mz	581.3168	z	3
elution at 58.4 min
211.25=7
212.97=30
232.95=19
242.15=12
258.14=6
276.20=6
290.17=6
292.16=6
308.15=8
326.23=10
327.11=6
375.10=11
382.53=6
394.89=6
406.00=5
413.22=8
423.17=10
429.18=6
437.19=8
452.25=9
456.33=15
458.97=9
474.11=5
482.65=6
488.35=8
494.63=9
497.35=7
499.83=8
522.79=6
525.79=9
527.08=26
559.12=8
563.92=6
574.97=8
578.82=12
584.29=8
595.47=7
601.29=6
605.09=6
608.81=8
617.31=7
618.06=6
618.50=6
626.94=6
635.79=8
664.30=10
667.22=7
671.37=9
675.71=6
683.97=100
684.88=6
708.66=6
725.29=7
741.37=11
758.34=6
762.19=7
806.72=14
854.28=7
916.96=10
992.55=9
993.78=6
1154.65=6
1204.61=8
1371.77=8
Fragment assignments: 375.10 [y3], 488.35 [y4], 578.82 [y10 2+], 683.97 [y12 2+], 456.33 [y12 3+], 741.37 [y13 2+], 494.63 [y13 3+], 527.08 [y14 3+], 232.95 [a2], 671.37 [a6]
Possible identities: {"YPDPLIKPNDTIKLD": "50%"}
Precursor neutral mass: 1740.929 Da

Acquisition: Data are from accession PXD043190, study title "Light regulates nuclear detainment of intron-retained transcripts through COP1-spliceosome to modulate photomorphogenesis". Source species: Arabidopsis thaliana. Sample details: genotype: DCS6 overexpression (YFP tag); treatment: immunoprecipitation bait DCS6 (YFP tag). Proteins were digested with trypsin. The spectra come from Orbitrap Fusion, and fragmentation was by HCD. Fragment tolerance: 0.5 m/z.